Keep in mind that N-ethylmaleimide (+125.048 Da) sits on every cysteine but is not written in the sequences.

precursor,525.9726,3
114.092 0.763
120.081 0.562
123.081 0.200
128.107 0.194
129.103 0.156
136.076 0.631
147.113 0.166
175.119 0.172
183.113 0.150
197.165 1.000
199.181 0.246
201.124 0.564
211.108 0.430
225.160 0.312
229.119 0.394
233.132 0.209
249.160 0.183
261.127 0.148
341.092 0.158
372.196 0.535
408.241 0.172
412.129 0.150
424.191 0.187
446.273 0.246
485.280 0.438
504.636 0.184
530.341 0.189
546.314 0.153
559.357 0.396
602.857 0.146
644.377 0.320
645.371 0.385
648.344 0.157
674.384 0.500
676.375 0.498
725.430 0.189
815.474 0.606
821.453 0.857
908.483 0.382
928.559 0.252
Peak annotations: [(147.113, "y1 +K"), (530.341, "y4 +NIR"), (645.371, "y5 +D"), (815.474, "y7 +GL"), (408.241, "y7^2"), (928.559, "y8 +L"), (546.314, "y9^2 +Y"), (602.857, "y10^2 +L"), (676.375, "y11^2 +M[Oxidation]"), (225.160, "b2 +[Delta:H(2)C(2)]-VV"), (372.196, "b3 +M[Oxidation]"), (485.280, "b4 +L"), (648.344, "b5 +Y"), (129.103, "y1-H2O"), (644.377, "y11-CH4SO^2"), (197.165, "a2"), (504.636, "precursor-CH4SO^3"), (201.124, "internal LD-CO"), (229.119, "internal LD"), (233.132, "internal M[Oxidation]L-CO"), (261.127, "internal M[Oxidation]L"), (424.191, "internal M[Oxidation]LY"), (136.076, "imm Y")]
Suggested sequence: [Delta:H(2)C(2)]-VVM[Oxidation]LYLGLDNIRK, 85%
Mods: an acetaldehyde adduct on the N-terminus and oxidation on M3; Theoretical neutral mass: 1574.8854 Da; Precursor mass error: +6.7 ppm; Explained intensity: 57%; From protein: Aspartate--tRNA ligase, cytoplasmic (AspRS, Q9XYM1); Taxon: Drosophila melanogaster; Order not fixed by the main ion series: V1-V2, G7-L8, N10-R12

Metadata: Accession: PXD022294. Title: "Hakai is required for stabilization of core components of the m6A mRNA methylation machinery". Taxon: Drosophila melanogaster. Sample conditions: strain: S2R+; material: cells; silac mix: Hakai knockdown (heavy) vs lacZ control knockdown (light), forward. Cleavage enzyme: trypsin. Instrument and fragmentation method: Q Exactive Plus, HCD.